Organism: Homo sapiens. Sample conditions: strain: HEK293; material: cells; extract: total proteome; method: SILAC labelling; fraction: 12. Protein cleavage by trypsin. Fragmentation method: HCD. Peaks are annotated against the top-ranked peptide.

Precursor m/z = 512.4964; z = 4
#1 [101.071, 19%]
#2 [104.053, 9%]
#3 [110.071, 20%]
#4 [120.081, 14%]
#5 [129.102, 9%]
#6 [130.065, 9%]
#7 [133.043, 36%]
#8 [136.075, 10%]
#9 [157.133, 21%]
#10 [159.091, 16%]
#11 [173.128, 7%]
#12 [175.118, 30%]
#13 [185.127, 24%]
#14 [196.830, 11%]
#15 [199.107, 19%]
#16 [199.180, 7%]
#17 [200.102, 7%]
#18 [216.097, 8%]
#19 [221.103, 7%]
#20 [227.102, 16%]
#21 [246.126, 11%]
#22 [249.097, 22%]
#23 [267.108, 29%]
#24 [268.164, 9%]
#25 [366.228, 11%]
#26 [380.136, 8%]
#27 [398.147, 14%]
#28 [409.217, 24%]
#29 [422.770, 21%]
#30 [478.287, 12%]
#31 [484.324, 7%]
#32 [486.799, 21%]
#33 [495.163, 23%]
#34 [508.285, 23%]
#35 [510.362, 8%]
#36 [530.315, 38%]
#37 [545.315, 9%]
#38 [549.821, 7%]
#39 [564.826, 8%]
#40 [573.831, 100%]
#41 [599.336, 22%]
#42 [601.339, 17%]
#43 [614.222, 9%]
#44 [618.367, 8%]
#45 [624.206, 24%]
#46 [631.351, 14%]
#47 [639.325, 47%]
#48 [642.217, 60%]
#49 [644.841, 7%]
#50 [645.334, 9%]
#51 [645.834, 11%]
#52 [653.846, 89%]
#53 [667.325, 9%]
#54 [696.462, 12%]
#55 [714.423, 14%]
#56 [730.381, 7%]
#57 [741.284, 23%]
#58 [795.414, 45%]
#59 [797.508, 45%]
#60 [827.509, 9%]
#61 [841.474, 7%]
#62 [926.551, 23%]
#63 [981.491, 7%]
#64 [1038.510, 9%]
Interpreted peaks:
mz,ion
101.07,immonium Q
104.05,immonium M
110.07,immonium H
133.04,immonium C(cam)
175.12,y1
216.10,int(SQ)
249.10,b2-H2O
267.11,b2
366.23,y6^2+
380.14,b3-H2O
398.15,b3
422.77,y7^2+
478.29,y8-NH3^2+
486.80,y8^2+
495.16,b4-H2O
530.32,y9^2+
564.83,y10-H2O^2+
573.83,y10^2+
601.34,y5-NH3
614.22,a5
618.37,y5
624.21,b5-H2O
642.22,b5
644.84,y11-H2O^2+
645.33,y11-NH3^2+
645.83,y11-NH3^2+ M+1
653.85,y11^2+
714.42,y6-NH3
741.28,b6
827.51,y7-NH3
Match: EHMDEVC[Carbamidomethyl]SSQLLTSVRR
Certainty: very high
Other possibilities: n/a
Modified residues: carbamidomethylation on C7; Molecular formula: C82H139N27O30S2; Calculated mass: 2045.9623 Da; Mass error: -2.8 ppm; Source protein: Pericentriolar material 1 protein (PCM1, Q15154); Organism: Homo sapiens; Observed mass: 2045.956 Da; Order taken from the database: E1-H2, D4-E5, T13-R16